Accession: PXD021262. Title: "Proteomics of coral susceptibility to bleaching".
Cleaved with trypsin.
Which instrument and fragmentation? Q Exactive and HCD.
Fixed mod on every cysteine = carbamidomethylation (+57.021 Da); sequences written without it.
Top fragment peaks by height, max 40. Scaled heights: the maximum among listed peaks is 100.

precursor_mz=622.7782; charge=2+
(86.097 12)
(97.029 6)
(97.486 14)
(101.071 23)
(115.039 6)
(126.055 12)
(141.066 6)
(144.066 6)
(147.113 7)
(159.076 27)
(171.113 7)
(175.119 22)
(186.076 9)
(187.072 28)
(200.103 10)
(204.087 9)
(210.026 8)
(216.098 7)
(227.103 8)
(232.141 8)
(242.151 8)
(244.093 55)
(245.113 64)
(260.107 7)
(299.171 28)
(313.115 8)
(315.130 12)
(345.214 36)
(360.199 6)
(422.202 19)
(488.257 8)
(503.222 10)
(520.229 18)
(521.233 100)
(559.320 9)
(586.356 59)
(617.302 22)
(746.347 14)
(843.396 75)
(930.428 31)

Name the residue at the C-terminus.
The residue is arginine (R).

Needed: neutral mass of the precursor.
1243.542 Da, found by subtracting 1.00728 from the m/z and multiplying the difference by 2.

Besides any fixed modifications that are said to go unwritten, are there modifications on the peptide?
No reportable modification.

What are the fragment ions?
175.12: y1 +R
232.14: y2 +G
360.20: y3 +Q
488.26: y4 +Q
617.30: y5 +E
746.35: y6 +E
843.40: y7 +P
422.20: y7^2+
930.43: y8 +S
187.07: b2 +DA
244.09: b3 +G
315.13: b4 +A
521.23: y10-NH3^2+
159.08: a2
216.10: a3
200.10: int. AGA
227.10: int. PE
101.07: immonium Q

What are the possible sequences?
DAGASPEEQQGR
Match confidence: 99%